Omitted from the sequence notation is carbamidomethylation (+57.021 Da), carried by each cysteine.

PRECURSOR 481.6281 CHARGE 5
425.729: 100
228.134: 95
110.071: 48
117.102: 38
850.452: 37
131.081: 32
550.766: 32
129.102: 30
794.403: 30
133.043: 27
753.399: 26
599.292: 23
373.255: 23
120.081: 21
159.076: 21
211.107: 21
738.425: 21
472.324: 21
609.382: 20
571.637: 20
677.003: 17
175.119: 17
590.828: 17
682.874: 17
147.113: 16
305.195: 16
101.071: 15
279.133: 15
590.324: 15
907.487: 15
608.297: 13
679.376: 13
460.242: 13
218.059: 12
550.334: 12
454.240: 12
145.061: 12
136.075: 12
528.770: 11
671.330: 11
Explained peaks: y1 +R = 175.119, y3 +VV = 373.255, y4 +V = 472.324, y5 +H = 609.382, y5^2+ = 305.195, y6 +E = 738.425, y11^2+ = 682.874, y14^3+ +PNH = 571.637, y17^3+ +SDN = 677.003, b2 +AS = 159.076, a2 = 131.081, imm H = 110.071, imm C(cam) = 133.043, imm Y = 136.075
Likeliest peptide: ASGCSDNPNHHVNYLEHVVVR - highly likely
PTMs: only the fixed ones
Calculated mass: 2403.1138 Da
Error: -4.0 ppm
Protein: Proprotein convertase subtilisin/kexin type 5 (Pcsk5, Q04592)
Protein's organism: Mus musculus
Neutral mass: 2403.104 Da
Residues the ladder does not order: A1-S2, G3-C4, S5-N7, P8-H10, H11-L15

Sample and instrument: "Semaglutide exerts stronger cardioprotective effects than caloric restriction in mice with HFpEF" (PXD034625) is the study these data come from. Organism: Mus musculus. Sample conditions: material: blood plasma. Enzyme: trypsin. These are HCD spectra.